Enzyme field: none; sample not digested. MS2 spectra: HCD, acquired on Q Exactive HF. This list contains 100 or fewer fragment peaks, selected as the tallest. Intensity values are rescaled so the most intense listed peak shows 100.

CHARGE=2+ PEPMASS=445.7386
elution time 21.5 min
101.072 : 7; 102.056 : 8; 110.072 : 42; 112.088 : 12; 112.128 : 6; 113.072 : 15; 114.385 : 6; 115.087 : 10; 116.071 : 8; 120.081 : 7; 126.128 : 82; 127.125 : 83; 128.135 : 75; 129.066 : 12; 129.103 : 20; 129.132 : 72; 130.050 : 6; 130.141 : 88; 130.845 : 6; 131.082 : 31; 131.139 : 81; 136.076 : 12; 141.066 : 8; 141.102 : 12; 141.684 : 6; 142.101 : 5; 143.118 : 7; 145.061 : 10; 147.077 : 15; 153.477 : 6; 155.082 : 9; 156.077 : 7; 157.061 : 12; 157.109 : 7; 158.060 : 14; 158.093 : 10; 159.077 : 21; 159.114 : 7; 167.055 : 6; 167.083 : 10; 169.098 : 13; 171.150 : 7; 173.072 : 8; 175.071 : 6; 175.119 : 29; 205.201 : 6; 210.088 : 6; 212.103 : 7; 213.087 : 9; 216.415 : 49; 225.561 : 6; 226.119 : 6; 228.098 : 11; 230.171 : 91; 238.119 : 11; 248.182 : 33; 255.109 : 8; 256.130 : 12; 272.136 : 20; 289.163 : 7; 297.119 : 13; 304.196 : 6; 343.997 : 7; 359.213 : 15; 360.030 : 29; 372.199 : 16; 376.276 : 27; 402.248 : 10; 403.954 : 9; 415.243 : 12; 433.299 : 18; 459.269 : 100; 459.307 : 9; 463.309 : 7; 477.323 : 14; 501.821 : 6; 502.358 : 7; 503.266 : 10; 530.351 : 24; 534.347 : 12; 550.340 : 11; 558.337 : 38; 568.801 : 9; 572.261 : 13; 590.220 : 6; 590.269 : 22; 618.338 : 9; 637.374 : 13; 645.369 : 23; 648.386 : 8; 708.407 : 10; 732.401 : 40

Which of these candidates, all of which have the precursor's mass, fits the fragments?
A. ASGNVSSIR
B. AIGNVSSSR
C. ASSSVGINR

Chosen: C (ASSSVGINR). The matched b and y ions number 3 for A, 1 for B and 8 for C.

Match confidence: 0.99
Assignments: Imm-R-NH3 112.088, a2 131.082, b2-H2O 141.066, y1-H2O 157.109, y1-NH3 158.093, b2 159.077, y1 175.119, b3-H2O 228.098, y2-NH3 272.136, y2 289.163, y3 402.248, y4 459.269, y5 558.337, y6 645.369, y7 732.401